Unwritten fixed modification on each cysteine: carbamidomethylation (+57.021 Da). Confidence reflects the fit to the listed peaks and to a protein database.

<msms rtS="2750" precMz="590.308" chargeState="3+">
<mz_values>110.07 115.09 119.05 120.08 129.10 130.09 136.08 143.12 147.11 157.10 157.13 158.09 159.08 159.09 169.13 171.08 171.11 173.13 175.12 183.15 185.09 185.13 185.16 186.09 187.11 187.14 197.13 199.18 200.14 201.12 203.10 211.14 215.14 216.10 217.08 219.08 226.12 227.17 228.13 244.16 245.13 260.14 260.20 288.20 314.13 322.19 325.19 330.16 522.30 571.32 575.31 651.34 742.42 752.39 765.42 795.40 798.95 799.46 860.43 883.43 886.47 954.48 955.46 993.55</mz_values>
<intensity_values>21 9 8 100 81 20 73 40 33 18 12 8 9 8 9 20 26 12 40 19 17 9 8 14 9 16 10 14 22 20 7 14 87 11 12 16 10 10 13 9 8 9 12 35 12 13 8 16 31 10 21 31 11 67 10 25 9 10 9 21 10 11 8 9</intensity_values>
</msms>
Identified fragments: 175.12 -> y1 +R | 322.19 -> y2 +F | 522.30 -> y4 +TV | 651.34 -> y5 +E | 752.39 -> y6 +T | 883.43 -> y7 +M | 260.14 -> b2 +MK | 886.47 -> b8 | 158.09 -> y1-NH3 | 330.16 -> internal ETV | 120.08 -> immonium F
Proposed sequence: MKNLLTNAMTETVFR, 99%
Share of listed intensity explained: 27%; Backbone bonds with an ion: 7 of 14; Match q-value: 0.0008; Observed mass: 1767.902 Da; Residues the ladder does not order: M1-K2, N3-A8, T12-V13

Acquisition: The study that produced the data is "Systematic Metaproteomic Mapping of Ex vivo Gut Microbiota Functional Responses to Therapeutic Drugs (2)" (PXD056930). The peptides come from proteins digested with trypsin. Measured on Orbitrap Exploris 480 (HCD).